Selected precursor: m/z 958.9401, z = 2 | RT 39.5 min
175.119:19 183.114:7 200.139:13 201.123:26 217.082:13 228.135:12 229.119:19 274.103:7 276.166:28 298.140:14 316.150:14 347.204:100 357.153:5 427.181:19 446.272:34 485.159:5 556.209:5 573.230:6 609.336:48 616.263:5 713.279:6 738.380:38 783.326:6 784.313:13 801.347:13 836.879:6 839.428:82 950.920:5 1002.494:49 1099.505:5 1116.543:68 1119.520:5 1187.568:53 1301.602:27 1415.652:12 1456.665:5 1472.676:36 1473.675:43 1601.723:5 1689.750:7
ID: N[Deamidated]LSEGNNANYTEYVATR
Confidence: confident, 99%
Explained intensity: 91%
Backbone bonds with an ion: 15 of 16
Measured neutral mass: 1915.866 Da
Order not fixed by the main ion series: N1-L2
Peak assignments:
mz,ion
175.119,y1
201.123,a2
217.082,internal SE
229.119,b2
274.103,internal SEG
276.166,y2
298.140,b3-H2O
316.150,b3
347.204,y3
357.153,internal GNNA
427.181,b4-H2O
446.272,y4
609.336,y5
616.263,b6
713.279,b7-NH3
738.380,y6
783.326,b8-H2O
784.313,b8-NH3
801.347,b8
839.428,y7
1002.494,y8
1099.505,y9-NH3
1116.543,y9
1187.568,y10
1301.602,y11
1415.652,y12
1472.676,y13
1473.675,y13 M+1
1601.723,y14

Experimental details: This sample is of Homo sapiens origin. The protease here was trypsin. Fragmentation was carried out by HCD.